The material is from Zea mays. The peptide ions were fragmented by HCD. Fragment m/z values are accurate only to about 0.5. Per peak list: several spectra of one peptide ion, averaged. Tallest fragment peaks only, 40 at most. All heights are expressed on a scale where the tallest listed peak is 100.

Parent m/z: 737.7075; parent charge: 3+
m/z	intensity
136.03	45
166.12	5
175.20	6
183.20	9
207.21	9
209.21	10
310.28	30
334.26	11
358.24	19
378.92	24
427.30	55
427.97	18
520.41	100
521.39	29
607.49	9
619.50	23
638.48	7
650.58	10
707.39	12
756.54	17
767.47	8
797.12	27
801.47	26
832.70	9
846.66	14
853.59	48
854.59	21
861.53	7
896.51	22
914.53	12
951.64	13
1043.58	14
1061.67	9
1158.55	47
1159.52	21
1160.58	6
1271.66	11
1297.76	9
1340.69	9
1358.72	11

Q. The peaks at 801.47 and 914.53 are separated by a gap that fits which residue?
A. A difference of 113.06 is observed; it matches leucine or isoleucine (L/I), residue mass 113.08.

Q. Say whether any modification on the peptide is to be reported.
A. Negative.

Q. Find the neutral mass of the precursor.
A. 2210.101 Da = 3 × (m/z − 1.00728).

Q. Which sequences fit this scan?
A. YVEHANSIEDLSPHVPLYK, probability 99%

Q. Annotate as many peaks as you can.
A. 136.03 imm(Y); 310.28 y2; 378.92 y6^2+; 427.30 y7^2+; 520.41 y4; 521.39 y4 13C; 607.49 y16^3+; 619.50 y5; 650.58 y17^3+; 756.54 y6; 797.12 b14^2+; 801.47 b7; 846.66 b15^2+; 853.59 y7; 854.59 y7 13C; 896.51 b8-H2O; 914.53 b8; 951.64 b17^2+; 1043.58 b9; 1158.55 b10; 1159.52 b10 13C; 1271.66 b11; 1297.76 y11; 1340.69 b12-H2O; 1358.72 b12